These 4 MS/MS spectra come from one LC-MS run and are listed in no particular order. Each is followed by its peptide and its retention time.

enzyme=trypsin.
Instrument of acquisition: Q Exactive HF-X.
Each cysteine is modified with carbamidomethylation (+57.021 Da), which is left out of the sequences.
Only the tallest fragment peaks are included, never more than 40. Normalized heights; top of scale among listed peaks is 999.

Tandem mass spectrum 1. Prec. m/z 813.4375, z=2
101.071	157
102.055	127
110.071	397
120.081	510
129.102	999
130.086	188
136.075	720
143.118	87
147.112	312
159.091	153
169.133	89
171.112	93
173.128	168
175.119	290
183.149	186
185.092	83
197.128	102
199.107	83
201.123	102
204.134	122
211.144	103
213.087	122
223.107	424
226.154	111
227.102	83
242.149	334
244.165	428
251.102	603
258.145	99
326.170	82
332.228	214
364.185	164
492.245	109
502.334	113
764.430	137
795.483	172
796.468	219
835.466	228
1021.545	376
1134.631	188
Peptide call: SYIQLWAFDAVKGK (confidence 0.99)
Peak identities:
  147.112 y(1) +K
  204.134 y(2) +G
  332.228 y(3) +K
  502.334 y(5) +AV
  764.430 y(7) +FD
  835.466 y(8) +A
  1021.545 y(9) +W
  1134.631 y(10) +L
  251.102 b(2) +SY
  364.185 b(3) +I
  492.245 b(4) +Q
  129.102 y(1)-H2O
  130.086 y(1)-NH3
  223.107 a(2)
  143.118 internal-AV-CO
  171.112 internal-AV
  242.149 internal-IQ
  101.071 imm. Q
  120.081 imm. F
  136.075 imm. Y
  159.091 imm. W
Retention time: 55.6 min

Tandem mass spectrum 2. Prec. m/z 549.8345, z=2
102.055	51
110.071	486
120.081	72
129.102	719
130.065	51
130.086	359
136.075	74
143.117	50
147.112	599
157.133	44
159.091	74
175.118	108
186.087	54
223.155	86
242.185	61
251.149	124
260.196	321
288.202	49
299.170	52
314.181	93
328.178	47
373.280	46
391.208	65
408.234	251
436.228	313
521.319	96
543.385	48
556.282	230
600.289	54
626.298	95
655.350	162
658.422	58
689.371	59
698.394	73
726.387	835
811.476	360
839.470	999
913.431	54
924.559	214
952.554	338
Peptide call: AVRNDVALLK (confidence 0.99)
Peak identities:
  147.112 y(1) +K
  260.196 y(2) +L
  373.280 y(3) +L
  543.385 y(5) +VA
  556.282 b(5)
  655.350 b(6) +V
  328.178 b(6)²⁺
  726.387 b(7) +A
  839.470 b(8) +L
  952.554 b(9) +L
  129.102 y(1)-H2O
  130.086 y(1)-NH3
  242.185 y(2)-H2O
  143.117 a(2)
  698.394 a(7)
  811.476 a(8)
  924.559 a(9)
Retention time: 23.6 min

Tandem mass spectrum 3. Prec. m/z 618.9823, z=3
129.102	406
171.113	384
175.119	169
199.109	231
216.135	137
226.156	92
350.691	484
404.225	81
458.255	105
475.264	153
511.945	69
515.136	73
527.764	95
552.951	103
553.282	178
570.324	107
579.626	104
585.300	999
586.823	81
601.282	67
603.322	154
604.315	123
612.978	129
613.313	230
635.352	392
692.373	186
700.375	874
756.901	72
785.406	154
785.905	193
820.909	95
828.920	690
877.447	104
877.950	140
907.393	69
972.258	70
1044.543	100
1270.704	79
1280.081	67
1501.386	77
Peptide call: TPSGENPKESKPQAGTAR (confidence 0.99)
Peak identities:
  175.119 y(1) +R
  404.225 y(4) +GTA
  475.264 y(5) +A
  603.322 y(6) +Q
  700.375 y(7) +P
  350.691 y(7)²⁺
  458.255 y(9)²⁺ +SK
  1044.543 y(10) +E
  586.823 y(11)²⁺ +K
  635.352 y(12)²⁺ +P
  692.373 y(13)²⁺ +N
  756.901 y(14)²⁺ +E
  785.406 y(15)²⁺ +G
  828.920 y(16)²⁺ +S
  552.951 y(16)³⁺
  877.447 y(17)²⁺ +P
  585.300 y(17)³⁺
  199.109 b(2) +TP
  171.113 a(2)
  612.978 precursor-H2O³⁺
  613.313 precursor-NH3³⁺
  216.135 internal-SK
  226.156 internal-PK
  570.324 internal-PKESK
  553.282 y(16)³⁺ isotope
  785.905 y(15)²⁺ isotope
  877.950 y(17)²⁺ isotope
Retention time: 12.3 min

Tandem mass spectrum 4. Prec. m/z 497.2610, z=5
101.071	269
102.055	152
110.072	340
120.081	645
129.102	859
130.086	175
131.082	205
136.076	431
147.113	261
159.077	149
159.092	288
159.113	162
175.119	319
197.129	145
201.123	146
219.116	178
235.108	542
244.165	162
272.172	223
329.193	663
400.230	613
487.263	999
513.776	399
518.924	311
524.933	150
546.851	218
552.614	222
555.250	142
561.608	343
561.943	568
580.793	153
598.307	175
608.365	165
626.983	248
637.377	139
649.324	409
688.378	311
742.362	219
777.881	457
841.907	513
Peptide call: DGRPEIQLHNHWAQLTVSAGPR (confidence 0.99)
Peak identities:
  175.119 y(1) +R
  272.172 y(2) +P
  329.193 y(3) +G
  400.230 y(4) +A
  487.263 y(5) +S
  555.250 b(5)
  580.793 b(10)²⁺
  649.324 b(11)²⁺ +H
  742.362 b(12)²⁺ +W
  777.881 b(13)²⁺ +A
  518.924 b(13)³⁺
  841.907 b(14)²⁺ +Q
  561.608 b(14)³⁺
  131.082 internal-SA-CO
  159.077 internal-SA
  201.123 internal-TV
  101.071 imm. Q
  102.055 imm. E
  110.072 imm. H
  159.092 imm. W
  561.943 b(14)³⁺ isotope
Retention time: 36.3 min